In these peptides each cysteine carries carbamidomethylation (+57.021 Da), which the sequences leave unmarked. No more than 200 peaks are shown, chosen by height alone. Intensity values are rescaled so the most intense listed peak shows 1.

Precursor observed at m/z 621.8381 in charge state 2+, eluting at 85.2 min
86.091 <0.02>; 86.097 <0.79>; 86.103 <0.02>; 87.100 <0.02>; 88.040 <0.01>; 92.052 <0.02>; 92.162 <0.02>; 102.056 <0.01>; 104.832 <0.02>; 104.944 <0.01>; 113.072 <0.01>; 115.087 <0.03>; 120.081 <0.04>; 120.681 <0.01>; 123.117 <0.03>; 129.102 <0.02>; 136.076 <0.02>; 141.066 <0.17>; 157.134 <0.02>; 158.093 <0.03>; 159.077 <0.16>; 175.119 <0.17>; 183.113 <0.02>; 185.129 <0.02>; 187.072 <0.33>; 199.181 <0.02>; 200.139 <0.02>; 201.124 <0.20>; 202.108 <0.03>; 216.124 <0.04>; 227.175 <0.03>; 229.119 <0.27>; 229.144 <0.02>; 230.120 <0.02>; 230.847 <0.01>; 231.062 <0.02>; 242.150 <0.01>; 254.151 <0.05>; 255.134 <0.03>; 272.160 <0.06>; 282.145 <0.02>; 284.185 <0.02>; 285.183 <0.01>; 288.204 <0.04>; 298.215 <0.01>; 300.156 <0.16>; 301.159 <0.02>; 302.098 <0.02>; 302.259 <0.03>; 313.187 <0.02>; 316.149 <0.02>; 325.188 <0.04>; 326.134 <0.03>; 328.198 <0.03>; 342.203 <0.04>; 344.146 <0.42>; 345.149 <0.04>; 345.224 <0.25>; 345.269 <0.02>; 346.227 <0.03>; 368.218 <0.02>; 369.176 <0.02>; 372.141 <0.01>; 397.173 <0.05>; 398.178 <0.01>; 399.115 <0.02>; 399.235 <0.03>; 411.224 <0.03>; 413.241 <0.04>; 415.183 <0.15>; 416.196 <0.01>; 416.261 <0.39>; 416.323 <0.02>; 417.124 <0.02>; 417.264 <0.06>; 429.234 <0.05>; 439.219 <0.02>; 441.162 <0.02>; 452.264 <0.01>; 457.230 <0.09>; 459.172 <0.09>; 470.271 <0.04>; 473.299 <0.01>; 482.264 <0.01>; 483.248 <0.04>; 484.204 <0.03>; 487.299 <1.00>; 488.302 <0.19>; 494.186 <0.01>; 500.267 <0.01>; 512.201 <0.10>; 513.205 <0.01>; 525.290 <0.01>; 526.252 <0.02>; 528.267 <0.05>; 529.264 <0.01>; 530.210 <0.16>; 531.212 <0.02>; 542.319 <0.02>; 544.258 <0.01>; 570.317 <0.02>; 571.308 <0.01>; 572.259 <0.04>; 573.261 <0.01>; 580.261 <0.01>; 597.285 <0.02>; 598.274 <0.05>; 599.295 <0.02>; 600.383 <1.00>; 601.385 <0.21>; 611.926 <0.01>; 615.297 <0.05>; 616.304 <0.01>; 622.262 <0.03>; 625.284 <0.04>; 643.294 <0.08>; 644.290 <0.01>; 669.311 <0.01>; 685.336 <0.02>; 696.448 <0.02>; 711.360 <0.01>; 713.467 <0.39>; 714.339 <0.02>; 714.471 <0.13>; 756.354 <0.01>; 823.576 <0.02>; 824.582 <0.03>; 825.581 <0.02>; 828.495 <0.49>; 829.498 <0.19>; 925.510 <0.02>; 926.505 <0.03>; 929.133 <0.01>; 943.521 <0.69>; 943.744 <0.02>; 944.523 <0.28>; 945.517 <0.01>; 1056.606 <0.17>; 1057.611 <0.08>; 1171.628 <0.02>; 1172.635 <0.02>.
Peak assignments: [(175.12, "y1 +R"), (288.20, "y2 +L"), (345.22, "y3 +G"), (416.26, "y4 +A"), (487.30, "y5 +A"), (600.38, "y6 +L"), (713.47, "y7 +L"), (828.50, "y8 +D"), (943.52, "y9 +D"), (1056.61, "y10 +L"), (1171.63, "y11 +D"), (187.07, "b2 +AD"), (300.16, "b3 +L"), (415.18, "b4 +D"), (530.21, "b5 +D"), (643.29, "b6 +L"), (158.09, "y1-NH3"), (328.20, "y3-NH3"), (399.24, "y4-NH3"), (470.27, "y5-NH3"), (696.45, "y7-NH3"), (925.51, "y9-H2O"), (282.15, "b3-H2O"), (397.17, "b4-H2O"), (512.20, "b5-H2O"), (625.28, "b6-H2O"), (159.08, "a2"), (272.16, "a3"), (615.30, "a6"), (157.13, "LA-CO internal"), (185.13, "LA internal"), (199.18, "LL-CO internal"), (201.12, "DL-CO internal"), (227.18, "LL internal"), (229.12, "DL internal"), (231.06, "DD internal"), (242.15, "AGL internal"), (298.22, "LLA internal"), (313.19, "LAAG internal"), (342.20, "DLL internal"), (344.15, "DLD internal"), (413.24, "DLLA internal"), (457.23, "LDDL internal"), (459.17, "DLDD internal"), (86.10, "immonium L/I"), (88.04, "immonium D"), (87.10, "immonium L/I 13C"), (230.12, "DL internal 13C"), (301.16, "b3 13C"), (345.15, "DLD internal 13C"), (346.23, "y3 13C"), (398.18, "b4-H2O 13C"), (417.26, "y4 13C"), (488.30, "y5 13C"), (513.21, "b5-H2O 13C"), (531.21, "b5 13C"), (601.39, "y6 13C"), (616.30, "a6 13C"), (714.47, "y7 13C"), (829.50, "y8 13C"), (944.52, "y9 13C"), (1057.61, "y10 13C"), (1172.64, "y11 13C")]
Candidates, best first:
1. ADLDDLLAAGLR [0.99]
Modifications: none | Chemical formula: C53H91N15O19 | Theoretical neutral mass: 1241.6616 Da | Error: +0.1 ppm | Backbone bonds with an ion: 11 of 11 | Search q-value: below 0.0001 | Organism: Ectocarpus siliculosus | Precursor neutral mass: 1241.662 Da | Order not shown by the fragments: none

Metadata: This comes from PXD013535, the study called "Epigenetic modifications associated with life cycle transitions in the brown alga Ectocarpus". The sample material stems from Ectocarpus siliculosus. The sample: strain: Ec32; material: histones from isolated nuclei; extract: acid-extracted histones, SDS-PAGE gel band, protease digest. The proteins had been digested by trypsin. Instrument used: Q Exactive HF-X. Fragmentation used: HCD.